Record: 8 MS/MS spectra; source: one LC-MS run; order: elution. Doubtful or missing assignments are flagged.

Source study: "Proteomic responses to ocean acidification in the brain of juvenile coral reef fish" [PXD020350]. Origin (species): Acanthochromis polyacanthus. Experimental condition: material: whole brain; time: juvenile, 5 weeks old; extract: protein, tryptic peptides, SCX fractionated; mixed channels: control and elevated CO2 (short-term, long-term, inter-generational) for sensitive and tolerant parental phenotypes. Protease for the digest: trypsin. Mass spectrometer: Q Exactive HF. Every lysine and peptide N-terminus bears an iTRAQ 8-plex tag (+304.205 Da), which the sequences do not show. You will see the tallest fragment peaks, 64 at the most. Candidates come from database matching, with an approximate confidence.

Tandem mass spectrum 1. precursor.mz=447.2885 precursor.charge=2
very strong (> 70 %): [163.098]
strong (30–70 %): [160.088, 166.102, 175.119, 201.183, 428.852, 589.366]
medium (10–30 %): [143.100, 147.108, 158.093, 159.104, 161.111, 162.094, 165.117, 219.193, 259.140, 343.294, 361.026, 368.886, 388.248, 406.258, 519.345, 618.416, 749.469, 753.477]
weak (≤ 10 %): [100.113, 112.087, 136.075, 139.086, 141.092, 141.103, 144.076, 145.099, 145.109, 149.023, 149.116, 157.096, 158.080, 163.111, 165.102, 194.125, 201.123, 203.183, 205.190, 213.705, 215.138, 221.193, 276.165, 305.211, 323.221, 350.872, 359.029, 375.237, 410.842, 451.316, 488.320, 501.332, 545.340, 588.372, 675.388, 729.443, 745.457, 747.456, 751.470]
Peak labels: no ion series assigned
Likeliest peptide: unknown
Measured neutral mass: 892.562 Da

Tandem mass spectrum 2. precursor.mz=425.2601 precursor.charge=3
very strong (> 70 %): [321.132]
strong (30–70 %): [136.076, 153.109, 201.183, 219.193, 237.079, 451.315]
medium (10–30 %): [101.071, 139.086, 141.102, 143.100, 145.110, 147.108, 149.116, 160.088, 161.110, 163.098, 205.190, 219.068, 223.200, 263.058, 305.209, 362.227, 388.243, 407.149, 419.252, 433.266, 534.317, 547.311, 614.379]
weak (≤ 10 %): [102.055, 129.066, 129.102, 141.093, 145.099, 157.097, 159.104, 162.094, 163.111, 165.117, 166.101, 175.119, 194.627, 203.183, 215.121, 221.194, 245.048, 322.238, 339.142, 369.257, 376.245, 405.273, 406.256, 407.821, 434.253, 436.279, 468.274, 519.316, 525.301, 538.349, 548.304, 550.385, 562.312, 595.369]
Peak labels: no ion series assigned
Likeliest peptide: no peptide assigned
Measured neutral mass: 1272.758 Da

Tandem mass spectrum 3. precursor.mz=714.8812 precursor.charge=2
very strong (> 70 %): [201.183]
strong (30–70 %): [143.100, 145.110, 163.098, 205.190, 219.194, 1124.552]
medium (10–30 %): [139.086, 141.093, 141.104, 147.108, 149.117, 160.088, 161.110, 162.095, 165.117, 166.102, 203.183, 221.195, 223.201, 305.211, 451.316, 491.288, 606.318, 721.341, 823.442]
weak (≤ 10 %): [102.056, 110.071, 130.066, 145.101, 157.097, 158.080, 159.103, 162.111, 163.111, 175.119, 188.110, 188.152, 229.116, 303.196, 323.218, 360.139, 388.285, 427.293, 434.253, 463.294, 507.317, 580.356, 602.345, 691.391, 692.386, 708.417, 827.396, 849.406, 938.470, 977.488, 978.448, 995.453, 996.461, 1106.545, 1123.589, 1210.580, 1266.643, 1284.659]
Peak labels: no ion series assigned
Likeliest peptide: not identified
Measured neutral mass: 1427.748 Da

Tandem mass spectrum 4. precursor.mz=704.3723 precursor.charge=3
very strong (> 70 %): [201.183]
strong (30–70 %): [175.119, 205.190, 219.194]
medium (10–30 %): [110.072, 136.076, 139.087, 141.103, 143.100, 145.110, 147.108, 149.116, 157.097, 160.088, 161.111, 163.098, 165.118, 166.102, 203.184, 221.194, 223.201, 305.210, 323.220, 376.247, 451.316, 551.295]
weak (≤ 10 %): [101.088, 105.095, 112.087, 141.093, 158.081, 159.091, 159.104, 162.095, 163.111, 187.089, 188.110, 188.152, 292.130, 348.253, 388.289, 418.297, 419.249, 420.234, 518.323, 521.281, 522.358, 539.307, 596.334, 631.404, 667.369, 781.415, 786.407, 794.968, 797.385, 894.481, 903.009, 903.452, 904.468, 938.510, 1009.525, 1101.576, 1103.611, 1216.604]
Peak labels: no ion series assigned
Likeliest peptide: none found
Measured neutral mass: 2110.095 Da
Some peaks fit a peptide that may have been co-isolated: AYGANIDYSEKDR (3+), giving y1 175.12, b3 596.33, b4 667.37, b5 781.42, b7 1009.53, y7 1216.60

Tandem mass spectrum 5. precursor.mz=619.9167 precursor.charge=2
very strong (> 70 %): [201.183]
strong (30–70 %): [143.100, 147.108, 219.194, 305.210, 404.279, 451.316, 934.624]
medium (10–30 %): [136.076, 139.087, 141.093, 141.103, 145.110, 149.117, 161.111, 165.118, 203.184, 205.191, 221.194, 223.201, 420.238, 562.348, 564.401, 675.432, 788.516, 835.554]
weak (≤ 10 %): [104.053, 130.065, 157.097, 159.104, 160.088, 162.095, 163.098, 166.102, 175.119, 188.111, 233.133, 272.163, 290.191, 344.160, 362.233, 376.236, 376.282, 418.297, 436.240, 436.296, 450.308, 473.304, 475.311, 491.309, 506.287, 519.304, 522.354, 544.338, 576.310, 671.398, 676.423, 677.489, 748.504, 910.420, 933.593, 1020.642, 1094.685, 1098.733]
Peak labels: no ion series assigned
Likeliest peptide: no reliable match
Measured neutral mass: 1237.819 Da

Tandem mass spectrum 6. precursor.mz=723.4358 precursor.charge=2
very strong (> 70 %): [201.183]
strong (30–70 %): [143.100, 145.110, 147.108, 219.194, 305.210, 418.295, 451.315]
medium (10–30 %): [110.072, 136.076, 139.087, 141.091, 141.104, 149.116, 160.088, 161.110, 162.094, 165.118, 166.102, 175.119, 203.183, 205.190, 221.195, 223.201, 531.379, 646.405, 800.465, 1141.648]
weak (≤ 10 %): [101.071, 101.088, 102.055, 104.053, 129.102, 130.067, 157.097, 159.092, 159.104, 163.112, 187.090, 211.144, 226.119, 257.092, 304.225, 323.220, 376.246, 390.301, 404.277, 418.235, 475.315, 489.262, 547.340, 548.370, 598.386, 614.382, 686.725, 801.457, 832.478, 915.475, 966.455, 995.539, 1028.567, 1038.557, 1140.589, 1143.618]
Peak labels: no ion series assigned
Likeliest peptide: unknown
Measured neutral mass: 1444.857 Da

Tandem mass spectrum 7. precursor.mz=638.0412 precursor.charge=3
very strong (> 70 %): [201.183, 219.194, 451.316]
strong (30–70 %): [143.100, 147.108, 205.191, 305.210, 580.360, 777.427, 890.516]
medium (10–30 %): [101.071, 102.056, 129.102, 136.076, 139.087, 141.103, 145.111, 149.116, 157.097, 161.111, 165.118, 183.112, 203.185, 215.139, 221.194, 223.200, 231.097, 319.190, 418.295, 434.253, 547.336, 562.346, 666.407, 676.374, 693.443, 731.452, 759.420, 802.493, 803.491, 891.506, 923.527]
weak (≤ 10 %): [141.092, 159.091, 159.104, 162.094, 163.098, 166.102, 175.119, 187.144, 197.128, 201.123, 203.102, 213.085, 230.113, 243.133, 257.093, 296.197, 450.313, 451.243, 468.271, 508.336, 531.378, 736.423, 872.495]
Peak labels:
451.32: y1 +K
580.36: y2 +E
693.44: y3 +I
923.53: y5 +TE
434.25: b1 +E
547.34: b2 +I
676.37: b3 +E
777.43: b4 +T
890.52: b5 +L
562.35: y2-H2O
759.42: b4-H2O
872.50: b5-H2O
102.06: imm(E)
305.21: cleaved tag
Likeliest peptide: EIETLVTEIEK (confidence 99%)
Error: -0.4 ppm
Bond coverage: 9 of 10
Measured neutral mass: 1911.102 Da

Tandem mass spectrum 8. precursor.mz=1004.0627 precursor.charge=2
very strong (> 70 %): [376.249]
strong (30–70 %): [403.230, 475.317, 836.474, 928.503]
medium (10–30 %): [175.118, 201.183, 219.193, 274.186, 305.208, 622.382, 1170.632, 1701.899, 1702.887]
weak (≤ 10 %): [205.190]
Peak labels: no ion series assigned
Likeliest peptide: not identified
Measured neutral mass: 2006.111 Da